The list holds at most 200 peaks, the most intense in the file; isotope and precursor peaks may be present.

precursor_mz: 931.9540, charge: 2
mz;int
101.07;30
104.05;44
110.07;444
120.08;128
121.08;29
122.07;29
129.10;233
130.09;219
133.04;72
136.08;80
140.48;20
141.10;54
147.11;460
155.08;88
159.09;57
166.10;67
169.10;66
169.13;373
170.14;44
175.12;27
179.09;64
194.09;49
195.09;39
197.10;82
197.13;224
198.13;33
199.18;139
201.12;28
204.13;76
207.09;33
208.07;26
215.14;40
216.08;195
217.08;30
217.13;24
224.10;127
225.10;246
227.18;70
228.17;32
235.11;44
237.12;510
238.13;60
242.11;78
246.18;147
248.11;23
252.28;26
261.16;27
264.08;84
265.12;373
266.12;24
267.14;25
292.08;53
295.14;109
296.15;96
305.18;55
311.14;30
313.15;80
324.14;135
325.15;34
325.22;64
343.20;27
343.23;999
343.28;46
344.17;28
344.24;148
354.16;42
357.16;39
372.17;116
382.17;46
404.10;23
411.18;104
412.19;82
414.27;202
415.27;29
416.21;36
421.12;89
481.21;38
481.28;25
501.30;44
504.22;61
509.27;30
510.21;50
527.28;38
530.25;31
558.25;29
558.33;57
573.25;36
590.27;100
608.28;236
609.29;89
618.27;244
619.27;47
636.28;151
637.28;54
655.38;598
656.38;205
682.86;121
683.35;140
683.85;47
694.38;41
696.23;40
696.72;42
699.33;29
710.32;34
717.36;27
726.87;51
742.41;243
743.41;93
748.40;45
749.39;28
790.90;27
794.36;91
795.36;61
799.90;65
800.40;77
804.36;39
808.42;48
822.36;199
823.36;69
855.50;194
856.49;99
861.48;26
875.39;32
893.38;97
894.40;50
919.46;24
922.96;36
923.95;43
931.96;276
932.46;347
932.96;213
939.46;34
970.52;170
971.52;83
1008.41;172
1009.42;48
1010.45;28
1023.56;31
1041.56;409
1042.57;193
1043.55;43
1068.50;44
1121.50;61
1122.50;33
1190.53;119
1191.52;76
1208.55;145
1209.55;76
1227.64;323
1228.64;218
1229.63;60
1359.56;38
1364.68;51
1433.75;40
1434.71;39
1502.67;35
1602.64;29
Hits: {"TYFSHWADLSPGSAPVK": 0.99}
Mods: none; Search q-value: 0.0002
Annotation: 147.11: y1, 246.18: y2, 343.23: y3, 414.27: y4, 501.30: y5, 558.33: y6, 655.38: y7, 742.41: y8, 855.50: y9, 970.52: y10, 1041.56: y11, 1227.64: y12, 682.86: y13++, 799.90: y15++, 265.12: b2, 412.19: b3, 636.28: b5, 822.36: b6, 893.38: b7, 1008.41: b8, 1121.50: b9, 1208.55: b10, 129.10: y1-H2O, 130.09: y1-NH3, 228.17: y2-H2O, 325.22: y3-H2O, 1023.56: y11-H2O, 1434.71: y14-NH3, 717.36: y14-H2O++, 790.90: y15-H2O++, 481.21: b4-H2O, 618.27: b5-H2O, 804.36: b6-H2O, 875.39: b7-H2O, 1190.53: b10-H2O, 1502.67: b14-H2O, 237.12: a2, 608.28: a5, 794.36: a6, 922.96: prec-H2O++, 931.96: prec++, 141.10: internal AP-CO, 155.08: internal PG, 169.10: internal AP, 169.13: internal PV-CO, 197.10: internal SH-CO, 197.13: internal PV, 201.12: internal LS, 207.09: internal SH-H2O, 224.10: internal SPG-H2O, 225.10: internal SH, 235.11: internal FS, 242.11: internal SPG, 296.15: internal HW-CO, 311.14: internal YF, 313.15: internal PGSA, 324.14: internal HW, 354.16: internal FSH-H2O, 372.17: internal FSH, 411.18: internal SHW, 510.21: internal HWAD, 558.25: internal FSHW, 110.07: Imm-H, 120.08: Imm-F, 136.08: Imm-Y, 159.09: Imm-W, 121.08: Imm-F iso1, 170.14: internal PV-CO iso1, 198.13: internal PV iso1, 238.13: a2 iso1, 266.12: b2 iso1, 325.15: internal HW iso1, 344.24: y3 iso1, 415.27: y4 iso1, 609.29: a5 iso1, 619.27: b5-H2O iso1, 637.28: b5 iso1, 656.38: y7 iso1, 683.35: y13++ iso1, 683.85: y13++ iso2, 743.41: y8 iso1, 795.36: a6 iso1, 800.40: y15++ iso1, 823.36: b6 iso1, 856.49: y9 iso1, 932.46: prec++ iso1, 932.96: prec++ iso2, 1009.42: b8 iso1, 1042.57: y11 iso1, 1122.50: b9 iso1, 1209.55: b10 iso1, 1228.64: y12 iso1

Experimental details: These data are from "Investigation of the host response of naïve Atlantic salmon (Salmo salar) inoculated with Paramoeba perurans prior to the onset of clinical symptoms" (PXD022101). The specimen is from Salmo salar. Sample conditions: material: blood serum. Protein digestion was performed with trypsin. Fragment spectra were generated by HCD and measured on Q Exactive.